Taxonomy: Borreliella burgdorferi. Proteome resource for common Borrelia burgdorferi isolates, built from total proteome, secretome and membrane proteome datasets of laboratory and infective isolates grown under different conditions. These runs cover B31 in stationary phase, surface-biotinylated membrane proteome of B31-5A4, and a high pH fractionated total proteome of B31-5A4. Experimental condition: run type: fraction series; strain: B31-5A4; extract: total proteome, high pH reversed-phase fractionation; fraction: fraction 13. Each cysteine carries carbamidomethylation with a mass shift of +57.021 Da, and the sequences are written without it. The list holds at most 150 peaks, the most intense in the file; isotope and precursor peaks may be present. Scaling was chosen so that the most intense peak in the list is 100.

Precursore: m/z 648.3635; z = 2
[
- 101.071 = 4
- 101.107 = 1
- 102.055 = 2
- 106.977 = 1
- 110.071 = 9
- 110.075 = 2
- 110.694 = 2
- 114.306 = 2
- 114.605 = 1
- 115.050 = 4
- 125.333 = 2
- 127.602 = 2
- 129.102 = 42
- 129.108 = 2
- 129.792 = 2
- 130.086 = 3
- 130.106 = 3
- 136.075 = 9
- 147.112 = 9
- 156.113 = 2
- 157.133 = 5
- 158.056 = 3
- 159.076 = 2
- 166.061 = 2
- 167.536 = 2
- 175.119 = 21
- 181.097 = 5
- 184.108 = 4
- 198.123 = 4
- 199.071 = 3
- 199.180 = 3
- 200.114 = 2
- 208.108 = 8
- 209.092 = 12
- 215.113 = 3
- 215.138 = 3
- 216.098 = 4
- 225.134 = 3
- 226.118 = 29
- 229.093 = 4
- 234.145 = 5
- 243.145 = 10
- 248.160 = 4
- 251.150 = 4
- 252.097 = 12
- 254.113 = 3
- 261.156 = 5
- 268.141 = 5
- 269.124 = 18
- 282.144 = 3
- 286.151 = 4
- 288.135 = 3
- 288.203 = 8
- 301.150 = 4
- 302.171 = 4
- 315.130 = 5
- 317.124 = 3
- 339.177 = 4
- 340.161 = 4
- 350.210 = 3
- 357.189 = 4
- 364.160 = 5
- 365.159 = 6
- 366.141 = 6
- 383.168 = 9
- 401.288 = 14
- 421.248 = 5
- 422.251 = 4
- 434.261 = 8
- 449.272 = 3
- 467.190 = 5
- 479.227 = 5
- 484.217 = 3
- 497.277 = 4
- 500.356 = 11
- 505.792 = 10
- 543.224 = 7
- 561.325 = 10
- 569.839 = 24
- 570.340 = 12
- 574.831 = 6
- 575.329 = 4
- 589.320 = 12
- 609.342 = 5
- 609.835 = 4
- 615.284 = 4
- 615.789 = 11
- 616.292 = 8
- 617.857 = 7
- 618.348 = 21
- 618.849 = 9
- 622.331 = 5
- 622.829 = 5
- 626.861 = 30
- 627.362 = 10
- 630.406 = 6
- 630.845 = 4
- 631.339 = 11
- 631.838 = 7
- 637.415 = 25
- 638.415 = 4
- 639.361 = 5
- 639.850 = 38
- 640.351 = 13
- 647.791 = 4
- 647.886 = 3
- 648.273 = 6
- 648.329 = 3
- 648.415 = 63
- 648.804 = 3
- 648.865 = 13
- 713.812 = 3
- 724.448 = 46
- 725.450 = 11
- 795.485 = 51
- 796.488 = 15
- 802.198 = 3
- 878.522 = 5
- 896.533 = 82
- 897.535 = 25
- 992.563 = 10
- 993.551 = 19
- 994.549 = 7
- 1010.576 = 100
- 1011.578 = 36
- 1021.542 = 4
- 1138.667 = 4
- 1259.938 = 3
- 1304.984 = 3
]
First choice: [Acetyl]-NKNTASHVILR as its M+1 isotope
Est. probability: 65%
Other possibilities: [Acetyl]-N[Deamidated]KNTASHVILR (25%)
Assignments for the leading candidate: y9 at 1010.576; y8 at 896.533; y7 at 795.485; y6 at 724.448; y9 M+1 at 1011.578; y5 at 637.415; y8 M+1 at 897.535; y10^2 at 569.839; y1 at 175.119; y9-NH3 at 993.551; y7 M+1 at 796.488; y3 at 401.288; y10^2 M+1 at 570.340; y6 M+1 at 725.450; y4 at 500.356; internal KN at 243.145; y9^2 at 505.792; y9-H2O at 992.563; y10-NH3^2 at 561.325; imm(H) at 110.071; y2 at 288.203; y9-NH3 M+1 at 994.549; y8-H2O at 878.522; y9-NH3^2 at 497.277; internal NT at 216.098; y5 M+1 at 638.415; y10 at 1138.667; internal AS at 159.076; imm(K) at 101.107